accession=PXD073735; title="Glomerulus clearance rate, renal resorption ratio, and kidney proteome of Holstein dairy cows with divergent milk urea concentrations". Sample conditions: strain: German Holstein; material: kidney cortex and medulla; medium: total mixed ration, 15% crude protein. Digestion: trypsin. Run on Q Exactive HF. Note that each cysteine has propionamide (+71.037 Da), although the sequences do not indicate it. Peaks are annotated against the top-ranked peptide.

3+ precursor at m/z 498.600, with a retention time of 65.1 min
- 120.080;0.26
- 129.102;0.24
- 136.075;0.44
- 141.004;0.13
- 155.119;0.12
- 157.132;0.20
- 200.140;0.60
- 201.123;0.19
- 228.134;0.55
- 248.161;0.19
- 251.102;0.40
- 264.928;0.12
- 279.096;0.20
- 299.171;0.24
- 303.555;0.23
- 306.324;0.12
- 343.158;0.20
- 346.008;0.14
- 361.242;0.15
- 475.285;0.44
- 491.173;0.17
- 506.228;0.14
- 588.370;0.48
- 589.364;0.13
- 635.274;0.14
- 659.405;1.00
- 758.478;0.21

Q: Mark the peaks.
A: 248.161: y2, 361.242: y3, 475.285: y4, 588.370: y5, 659.405: y6, 758.478: y7, 228.134: b2, 343.158: b3, 506.228: b4, 635.274: b5, 129.102: y1-H2O, 200.140: a2, 201.123: int. TV, 251.102: int. DY-CO, 279.096: int. DY, 299.171: int. AIN, 136.075: imm. Y

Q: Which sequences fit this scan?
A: NIDYETVAINLTK
Posterior probability: 0.99

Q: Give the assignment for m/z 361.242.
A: m/z 361.242 = y3; the last 3 residues (LTK), charge 1+.

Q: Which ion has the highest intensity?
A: Peak at m/z 659.405, assigned y6: the last 6 residues (AINLTK), charge 1+.

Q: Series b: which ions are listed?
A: b2, b3, b4 and b5.